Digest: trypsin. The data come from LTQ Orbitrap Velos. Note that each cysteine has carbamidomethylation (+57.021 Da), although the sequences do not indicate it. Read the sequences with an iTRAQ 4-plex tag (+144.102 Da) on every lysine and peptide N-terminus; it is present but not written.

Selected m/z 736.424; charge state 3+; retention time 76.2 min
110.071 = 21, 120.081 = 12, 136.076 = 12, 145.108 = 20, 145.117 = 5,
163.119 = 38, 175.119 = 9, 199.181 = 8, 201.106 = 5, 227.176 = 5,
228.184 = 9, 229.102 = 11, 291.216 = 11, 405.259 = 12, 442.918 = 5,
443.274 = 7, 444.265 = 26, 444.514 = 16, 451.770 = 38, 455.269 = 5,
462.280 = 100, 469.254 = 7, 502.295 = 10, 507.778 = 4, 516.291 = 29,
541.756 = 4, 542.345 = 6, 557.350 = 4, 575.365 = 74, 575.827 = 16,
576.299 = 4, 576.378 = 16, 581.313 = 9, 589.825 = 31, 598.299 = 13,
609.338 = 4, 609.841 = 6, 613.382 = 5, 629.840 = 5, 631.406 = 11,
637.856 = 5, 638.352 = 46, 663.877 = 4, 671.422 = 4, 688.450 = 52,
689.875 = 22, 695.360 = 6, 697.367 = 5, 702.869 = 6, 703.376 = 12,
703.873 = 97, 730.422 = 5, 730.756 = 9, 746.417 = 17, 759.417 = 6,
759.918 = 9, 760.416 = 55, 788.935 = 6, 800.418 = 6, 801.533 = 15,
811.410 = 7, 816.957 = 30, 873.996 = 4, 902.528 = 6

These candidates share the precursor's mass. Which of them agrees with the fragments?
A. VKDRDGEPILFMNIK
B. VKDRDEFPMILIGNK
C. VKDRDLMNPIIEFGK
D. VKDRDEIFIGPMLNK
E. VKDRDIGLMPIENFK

Candidate B, VKDRDEFPMILIGNK.

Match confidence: 99%
Identified fragments:
- 291.216: y1 +K
- 405.259: y2 +N
- 462.280: y3 +G
- 575.365: y4 +I
- 688.450: y5 +L
- 801.533: y6 +I
- 788.935: y12(2+)
- 631.406: b3 +VKD
- 902.528: b5 +RD
- 451.770: b5(2+)
- 516.291: b6(2+) +E
- 589.825: b7(2+) +F
- 638.352: b8(2+) +P
- 703.873: b9(2+) +M
- 760.416: b10(2+) +I
- 816.957: b11(2+) +L
- 444.265: y3-H2O
- 557.350: y4-H2O
- 671.422: y5-NH3
- 507.778: b6-NH3(2+)
- 581.313: b7-NH3(2+)
- 629.840: b8-NH3(2+)
- 695.360: b9-NH3(2+)
- 730.422: precursor-H2O(3+)
- 730.756: precursor-NH3(3+)
- 199.181: internal-IL-CO
- 201.106: internal-PM-CO
- 227.176: internal-IL
- 229.102: internal-PM
- 455.269: internal-PMIL
- 120.081: Imm-F
- 145.108: tag ion
- 576.378: y4 iso1